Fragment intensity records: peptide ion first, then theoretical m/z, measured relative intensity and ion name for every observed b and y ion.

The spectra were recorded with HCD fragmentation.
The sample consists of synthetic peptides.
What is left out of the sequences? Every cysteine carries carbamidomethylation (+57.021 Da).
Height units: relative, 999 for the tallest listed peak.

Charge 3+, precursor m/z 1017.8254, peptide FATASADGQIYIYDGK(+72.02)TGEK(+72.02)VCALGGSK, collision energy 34
147.1128	279	y1
219.1128	170	b2
234.1448	116	y2
291.1663	192	y3
320.1605	162	b3
348.1878	999	y4
391.1976	81	b4
461.2718	460	y5
532.3090	340	y6
849.3737	154	b9
962.4578	248	b10
1125.5211	125	b11
1177.5881	138	y11

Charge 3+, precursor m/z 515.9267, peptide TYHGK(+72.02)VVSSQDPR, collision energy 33
136.5895	3	y2++
175.1190	120	y1
258.1323	6	y4++
265.1183	5	b2
272.1717	999	y2
301.6483	6	y5++
330.1610	78	b5++
379.6952	42	b6++
387.1987	16	y3
402.1772	58	b3
429.2294	10	b7++
459.1987	27	b4
472.7455	9	b8++
515.2573	83	y4
516.2615	42	b9++
602.2892	109	y5
659.3148	301	b5
689.3213	413	y6
758.3832	277	b6
788.3897	68	y7
857.4516	58	b7
887.4581	6	y8
944.4836	13	b8

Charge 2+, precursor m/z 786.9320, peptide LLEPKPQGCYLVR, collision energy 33
175.1190	99	y1
227.1754	308	b2
274.1874	20	y2
356.2180	35	b3
387.2714	15	y3
496.7527	310	y8++
560.8002	109	y9++
609.3266	274	y10++
673.8479	70	y11++
710.3654	19	y5
730.3900	63	y12++
767.3868	100	y6
895.4454	47	y7
992.4982	999	y8
1120.5931	76	y9
1217.6460	407	y10
1346.6885	74	y11

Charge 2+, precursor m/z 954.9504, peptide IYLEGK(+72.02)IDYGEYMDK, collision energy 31
147.1128	114	y1
262.1397	181	y2
277.1547	999	b2
390.2387	156	b3
393.1802	128	y3
445.2551	2	b7++
510.7026	2	y8++
519.2813	48	b4
556.2435	182	y4
584.3002	2	b9++
685.2861	58	y5
742.3076	233	y6
776.4189	29	b6
816.8767	3	y13++
889.5029	9	b7
898.4084	4	y14++
905.3710	231	y7
1020.3979	404	y8
1133.4819	313	y9
1167.5933	1	b9
1333.5980	68	y10
1390.6195	272	y11
1519.6621	170	y12
1632.7462	92	y13
1762.7881	1	b14
1795.8094	3	y14

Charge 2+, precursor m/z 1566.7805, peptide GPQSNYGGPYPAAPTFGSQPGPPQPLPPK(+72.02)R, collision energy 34
155.0815	57	b2
175.1190	197	y1
283.1401	98	b3
472.2878	86	y3
569.3406	999	y4
779.4774	402	y6
1021.4374	101	b10
1101.6415	269	y9
1255.7157	747	y11
1383.7743	136	y12
1527.8278	114	y14
1674.8962	108	y15
1872.9967	486	y17
1944.0338	76	y18

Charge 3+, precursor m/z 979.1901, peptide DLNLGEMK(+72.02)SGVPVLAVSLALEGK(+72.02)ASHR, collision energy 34
175.1190	582	y1
229.1183	619	b2
343.1612	783	b3
399.2099	140	y3
456.2453	140	b4
727.3846	491	y6
856.4272	403	y7
969.5112	375	y8
1040.5483	758	y9
1040.5715	758	b20++
1153.6324	293	y10
1240.6625	878	y23++
1240.6644	878	y11
1339.7328	548	y12
1410.7681	561	y26++
1410.7699	561	y13
1523.8540	158	y14
1719.9752	999	y16

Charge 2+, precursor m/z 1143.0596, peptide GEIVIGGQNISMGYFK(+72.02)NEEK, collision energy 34
147.1128	39	y1
187.0713	255	b2
276.1554	55	y2
300.1554	999	b3
399.2238	420	b4
405.1980	43	y3
512.3079	44	b5
519.2409	254	y4
626.3508	18	b7
719.3570	232	y5
866.4254	287	y6
868.4523	37	b9
1029.4888	91	y7
1086.5103	349	y8
1217.5507	119	y9
1304.5828	377	y10
1417.6667	75	y11
1531.7097	90	y12
1716.7898	63	y14
1773.8113	131	y15
1886.8953	24	y16

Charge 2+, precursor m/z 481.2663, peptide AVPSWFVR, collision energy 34
171.1128	122	b2
175.1190	187	y1
274.1874	50	y2
396.2136	305	y6++
421.2558	186	y3
607.3351	562	y4
694.3671	999	y5
791.4199	831	y6

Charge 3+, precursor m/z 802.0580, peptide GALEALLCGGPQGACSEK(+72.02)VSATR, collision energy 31
129.0659	52	b2
175.1190	248	y1
242.1499	418	b3
276.1666	175	y2
347.2037	242	y3
367.2138	38	y6++
371.1925	127	b4
431.7351	12	y7++
434.2358	999	y4
442.2296	390	b5
475.2511	40	y8++
533.3042	585	y5
555.3137	500	b6
619.2957	9	y11++
668.3978	155	b7
733.4203	382	y6
760.3621	311	y14++
788.8729	122	y15++
862.4629	247	y7
885.4499	36	b9
925.4302	18	y17++
942.4713	20	b10
949.4949	544	y8
1029.4851	2	b20++
1039.5240	4	b11
1109.5255	10	y9
1224.6041	5	b13
1237.5841	186	y11
1519.7169	26	y14
1576.7384	5	y15

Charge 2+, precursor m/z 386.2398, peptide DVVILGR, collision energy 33
175.1190	815	y1
215.1026	548	b2
232.1404	151	y2
314.1711	85	b3
345.2245	543	y3
458.3085	784	y4
557.3770	999	y5

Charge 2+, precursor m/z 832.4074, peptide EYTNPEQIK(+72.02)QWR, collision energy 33
175.1190	398	y1
293.1132	124	b2
361.1983	106	y2
394.1609	32	b3
489.2568	152	y3
578.8091	268	y8++
689.3729	229	y4
802.4570	185	y5
930.5156	231	y6
975.4418	22	b8
1059.5582	145	y7
1156.6110	999	y8
1270.6538	134	y9
1371.7015	126	y10